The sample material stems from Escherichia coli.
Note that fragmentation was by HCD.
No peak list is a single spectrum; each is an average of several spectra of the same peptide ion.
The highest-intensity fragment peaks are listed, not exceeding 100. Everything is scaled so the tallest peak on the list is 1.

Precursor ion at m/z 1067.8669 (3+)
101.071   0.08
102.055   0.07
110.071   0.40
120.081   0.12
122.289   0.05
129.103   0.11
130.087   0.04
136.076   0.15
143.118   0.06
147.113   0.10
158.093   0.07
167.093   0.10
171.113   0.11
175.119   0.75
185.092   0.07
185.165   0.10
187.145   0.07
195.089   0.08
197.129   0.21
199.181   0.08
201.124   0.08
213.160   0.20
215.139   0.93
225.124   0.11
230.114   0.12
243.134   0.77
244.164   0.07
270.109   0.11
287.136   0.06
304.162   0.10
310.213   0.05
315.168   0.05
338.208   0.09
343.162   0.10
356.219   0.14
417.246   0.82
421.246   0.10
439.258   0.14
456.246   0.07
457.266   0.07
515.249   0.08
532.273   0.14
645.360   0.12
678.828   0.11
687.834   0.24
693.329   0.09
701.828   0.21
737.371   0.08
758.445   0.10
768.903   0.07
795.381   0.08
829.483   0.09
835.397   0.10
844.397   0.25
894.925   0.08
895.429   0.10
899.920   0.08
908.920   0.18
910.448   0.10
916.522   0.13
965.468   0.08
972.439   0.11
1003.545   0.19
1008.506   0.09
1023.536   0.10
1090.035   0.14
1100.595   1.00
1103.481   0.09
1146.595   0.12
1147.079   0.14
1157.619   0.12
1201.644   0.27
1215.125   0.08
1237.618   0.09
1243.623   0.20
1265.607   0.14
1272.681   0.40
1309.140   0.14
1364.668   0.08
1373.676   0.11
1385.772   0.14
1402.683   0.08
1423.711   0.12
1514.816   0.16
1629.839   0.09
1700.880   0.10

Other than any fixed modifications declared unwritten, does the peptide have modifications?
Yes, the following: a sodium ion in place of a proton on D15.

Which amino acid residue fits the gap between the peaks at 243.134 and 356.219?
A difference of 113.085 is observed; it matches leucine or isoleucine (L/I), residue mass 113.084.

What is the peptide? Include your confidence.
ELLTQMGHLYGHVADELATPSSAILDIER plus a sodium ion in place of a proton (+21.982 Da), site not determined
Est. probability: 99%

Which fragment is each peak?
101.071 imm. Q
102.055 a1
110.071 imm. H
136.076 imm. Y
143.118 VA-CO internal
158.093 y1-NH3
167.093 GH-CO internal
171.113 VA internal
175.119 y1
185.092 PS internal
195.089 GH internal
215.139 a2
225.124 b2-H2O
230.114 TQ internal
243.134 b2
287.136 y2-NH3
304.162 y2
338.208 b3-H2O
343.162 PSSA internal
356.219 b3
417.246 y3
439.258 b4-H2O
456.246 PSSAI internal
457.266 b4
515.249 y4-NH3
532.273 y4
645.360 y5
758.445 y6
829.483 y7
835.397 b15-H2O++
844.397 b15++
899.920 b16-H2O++
908.920 b16++
910.448 b8
916.522 y8
965.468 b17++
1003.545 y9
1008.506 y19++
1023.536 b9
1090.035 y20++
1100.595 y10
1146.595 y21++
1147.079 y21++ isotope
1201.644 y11
1215.125 y22++
1243.623 b11
1272.681 y12
1309.140 y24++
1364.668 y25-NH3++
1385.772 y13
1423.711 y26++
1514.816 y14

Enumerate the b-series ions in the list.
b2, b3, b4, b8, b9, b11, b15, b16 and b17.

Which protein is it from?
Aspartate-semialdehyde dehydrogenase (asd, P0A9Q9), residues 174 to 202.